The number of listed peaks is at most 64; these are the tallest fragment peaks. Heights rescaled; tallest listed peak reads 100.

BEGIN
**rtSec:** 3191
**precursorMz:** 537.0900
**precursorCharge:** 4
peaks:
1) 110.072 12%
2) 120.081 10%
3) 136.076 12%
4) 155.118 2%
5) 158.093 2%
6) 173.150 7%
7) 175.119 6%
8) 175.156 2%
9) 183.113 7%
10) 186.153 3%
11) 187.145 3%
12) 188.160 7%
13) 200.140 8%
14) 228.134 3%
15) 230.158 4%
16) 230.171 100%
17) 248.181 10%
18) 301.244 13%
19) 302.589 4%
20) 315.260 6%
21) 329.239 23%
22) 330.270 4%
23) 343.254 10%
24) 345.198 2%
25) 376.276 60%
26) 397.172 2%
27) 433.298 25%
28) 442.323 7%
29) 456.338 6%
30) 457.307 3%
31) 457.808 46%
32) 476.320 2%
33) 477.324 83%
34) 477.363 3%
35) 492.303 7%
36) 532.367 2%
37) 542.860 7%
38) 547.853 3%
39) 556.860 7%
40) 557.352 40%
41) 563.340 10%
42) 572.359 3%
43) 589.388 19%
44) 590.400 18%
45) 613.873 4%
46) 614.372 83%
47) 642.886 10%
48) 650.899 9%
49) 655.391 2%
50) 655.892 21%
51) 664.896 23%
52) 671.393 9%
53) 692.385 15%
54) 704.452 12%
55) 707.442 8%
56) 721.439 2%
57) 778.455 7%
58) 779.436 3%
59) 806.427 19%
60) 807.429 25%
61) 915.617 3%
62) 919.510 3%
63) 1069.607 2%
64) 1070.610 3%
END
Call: [TMT6plex]-VIDK[TMT6plex]PTDTLNITK[TMT6plex] (confidence 90%)
Mods: a TMT 6/10/11-plex tag on the N-terminus, a TMT 6/10/11-plex tag on K4 and a TMT 6/10/11-plex tag on K13
Monoisotopic mass: 2144.3025 Da
Cleavages seen: 11 of 12
Protein match: Titin (Ttn, A2ASS6)
Location: 17227-17239
Organism: Mus musculus
Precursor neutral mass: 2144.331 Da
Fragment ions: 200.14 is int. LN-CO | 228.13 is int. LN | 230.16 is y2-H2O^2 | 230.17 is whole tag | 301.24 is a1 | 329.24 is b1 | 376.28 is y1 | 442.32 is b2 | 457.81 is b4^2 | 477.32 is y2 | 547.85 is b6-H2O^2 | 556.86 is b6^2 | 557.35 is b3 | 614.37 is b7^2 | 655.89 is b8-H2O^2 | 664.90 is b8^2 | 671.39 is int. DK[TMT6plex]PT | 704.45 is y4 | 721.44 is b9^2 | 778.46 is b10^2

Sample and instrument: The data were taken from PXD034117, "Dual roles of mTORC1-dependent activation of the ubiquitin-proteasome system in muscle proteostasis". Taxon: Mus musculus. Sample details: material: skeletal muscle. The digestion used trypsin. Data acquired on Q Exactive HF.